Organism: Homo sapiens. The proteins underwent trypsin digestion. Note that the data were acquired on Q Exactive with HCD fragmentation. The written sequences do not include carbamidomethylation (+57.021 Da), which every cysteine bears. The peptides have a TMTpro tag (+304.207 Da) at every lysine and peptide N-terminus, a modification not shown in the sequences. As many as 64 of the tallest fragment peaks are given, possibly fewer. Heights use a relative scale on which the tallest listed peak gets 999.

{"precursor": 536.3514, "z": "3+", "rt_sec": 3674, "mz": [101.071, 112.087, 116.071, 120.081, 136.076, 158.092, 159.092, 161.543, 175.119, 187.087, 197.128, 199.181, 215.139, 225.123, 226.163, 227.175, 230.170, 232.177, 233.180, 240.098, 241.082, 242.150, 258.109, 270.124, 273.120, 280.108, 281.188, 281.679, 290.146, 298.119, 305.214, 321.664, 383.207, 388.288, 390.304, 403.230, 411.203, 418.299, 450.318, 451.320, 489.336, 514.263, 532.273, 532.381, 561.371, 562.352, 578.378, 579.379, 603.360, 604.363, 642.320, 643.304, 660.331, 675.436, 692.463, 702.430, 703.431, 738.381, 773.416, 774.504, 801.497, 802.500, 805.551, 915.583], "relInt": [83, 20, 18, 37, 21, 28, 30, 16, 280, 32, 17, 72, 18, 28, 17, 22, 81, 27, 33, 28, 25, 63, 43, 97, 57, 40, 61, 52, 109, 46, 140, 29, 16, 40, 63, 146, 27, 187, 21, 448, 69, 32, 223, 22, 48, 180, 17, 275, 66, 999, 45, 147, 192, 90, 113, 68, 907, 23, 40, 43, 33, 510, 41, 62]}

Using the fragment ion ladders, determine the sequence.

The neutral mass of the precursor (m/z 536.3514, 3+) is 1606.032 Da.

y fragments, read from the C-terminus, starting with one water and one proton (19.018):
y1 451.320: +432.302 = K(+304.21)
y2 579.379: +128.059 = Q
y3 692.463: +113.084 = L/I
y4 805.551: +113.088 = L/I
How far from the last y ion to MH+? 801.49 = an unread stretch

b ladder, starting at 1.007 for a proton, read from the N-terminus:
b1 418.299: +417.292 = L/I with the terminal +304.21
b2 489.336: +71.037 = A
b3 604.363: +115.027 = D
b4 703.431: +99.068 = V
b5 802.500: +99.069 = V
b6 915.583: +113.083 = L/I
Gap from the last b ion to MH+ - H2O: 673.45 = an unread stretch

Match = IADVVLLQK, mass (calc.) = 1606.031 Da. The steps do not tell L from I, so the letters chosen there are not shown by the ladders.

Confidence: very high
Peak identities:
y1	451.320
y1^2	226.163
y2	579.379
y3	692.463
y4	805.551
b1	418.299
b2	489.336
b3	604.363
b4	703.431
b5	802.500
b6	915.583
y2-H2O	561.371
y2-NH3	562.352
y2-NH3^2	281.679
y3-NH3	675.436
a1	390.304
a5	774.504
int. LL-CO	199.181
int. LL	227.175
int. LQ	242.150
immonium Q	101.071
cleaved tag	305.214